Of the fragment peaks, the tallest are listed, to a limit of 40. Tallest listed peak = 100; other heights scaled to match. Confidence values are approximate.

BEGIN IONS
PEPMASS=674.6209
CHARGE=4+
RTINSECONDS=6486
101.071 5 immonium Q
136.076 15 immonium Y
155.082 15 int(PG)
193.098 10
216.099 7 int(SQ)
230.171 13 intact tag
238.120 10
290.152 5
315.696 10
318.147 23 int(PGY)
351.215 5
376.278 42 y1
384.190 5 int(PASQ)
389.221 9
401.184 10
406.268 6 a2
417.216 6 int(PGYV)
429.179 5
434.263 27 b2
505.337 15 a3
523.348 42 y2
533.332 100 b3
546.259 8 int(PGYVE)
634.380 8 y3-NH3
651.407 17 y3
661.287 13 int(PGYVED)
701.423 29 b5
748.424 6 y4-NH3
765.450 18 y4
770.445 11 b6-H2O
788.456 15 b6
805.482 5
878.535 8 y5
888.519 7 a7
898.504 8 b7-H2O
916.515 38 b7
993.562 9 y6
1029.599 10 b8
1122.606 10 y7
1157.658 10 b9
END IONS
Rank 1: (tmt)-GFVPASQIQPGYVEDLNQFK(tmt), 99%
PTMs: a TMT 6/10/11-plex tag on the N-terminus and a TMT 6/10/11-plex tag on K20; Elemental formula: C119[13C]8H193N27[15N]2O35; Calculated monoisotopic mass: 2694.4423 Da; Precursor error: +4.5 ppm; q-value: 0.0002; Protein's organism: Desulfitobacterium hafniense

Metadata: Species: Desulfitobacterium hafniense DCB-2. Recorded for this sample: strain: DCB-2; material: cells; extract: OFF-Gel peptide fraction; fraction: 02. Digestion was done with trypsin. The instrument was Orbitrap Fusion Lumos, and the fragmentation method was HCD.